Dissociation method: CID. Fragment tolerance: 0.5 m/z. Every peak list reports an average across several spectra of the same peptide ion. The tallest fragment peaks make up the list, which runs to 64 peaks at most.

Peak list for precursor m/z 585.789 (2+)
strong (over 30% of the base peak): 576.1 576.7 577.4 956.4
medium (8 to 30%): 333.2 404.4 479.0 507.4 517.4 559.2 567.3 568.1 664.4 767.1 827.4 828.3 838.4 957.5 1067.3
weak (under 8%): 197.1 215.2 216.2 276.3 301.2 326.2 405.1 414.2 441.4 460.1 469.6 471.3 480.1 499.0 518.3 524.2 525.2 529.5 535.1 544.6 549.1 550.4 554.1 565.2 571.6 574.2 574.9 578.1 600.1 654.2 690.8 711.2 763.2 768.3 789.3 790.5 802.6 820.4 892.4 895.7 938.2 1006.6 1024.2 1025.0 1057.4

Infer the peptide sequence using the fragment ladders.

A precursor at m/z 585.789 with charge 2+ means a neutral mass of 1169.563 Da.

y series, reading in from the C-terminus, initial value water plus a proton (19.018):
y2 276.3: +257.3 = a gap (could be A + W, or E + K/Q, or R + T, in either order)
y3 333.2: +56.9 = G
y4 404.4: +71.2 = A
y5 517.4: +113.0 = L/I
y6 664.4: +147.0 = a mass that would fit F, or M(+15.99)
y7 827.4: +163.0 = Y
y8 956.4: +129.0 = E
y9 1057.4: +101.0 = T
End of the y ladder to MH+: 113.2 = L/I

The b ladder begins at 1.007 (a proton) and is read from the N-terminus:
b2 215.2: +214.2 = a gap (could be D + V, or L/I + T, in either order)
b4 507.4: +292.2 = a gap (could be E + Y, in either order)
b5 654.2: +146.8 = a mass that would fit F, or M(+15.99)
b7 838.4: +184.2 = a gap (could be A + L/I, or P + S, in either order)
From the final b ion to the full peptide (MH+, water subtracted): 314.2 = a gap (could be K/Q + W, in either order)

Partial sequence: LTEY<gap 146.8>LAG<gap 257.3>. Read L as L or I.

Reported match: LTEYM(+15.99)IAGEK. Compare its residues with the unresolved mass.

Gap 146.8 -> M(+15.99) (147.035)
Gap 257.3 -> EK (257.138)
Peptide mass: 1169.564 Da (calculated).

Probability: 99%
What each peak is:
b2-H2O 197.1
b2 215.2
y2 276.3
b3-H2O 326.2
y3 333.2
y4 404.4
y8^2 479.0
b4 507.4
y5 517.4
parent-H2O^2 576.7
b5 654.2
y6 664.4
b7-H2O 820.4
y7 827.4
y7 13C 828.3
b7 838.4
y8 956.4
y8 13C 957.5
b9-H2O 1006.6
y9 1057.4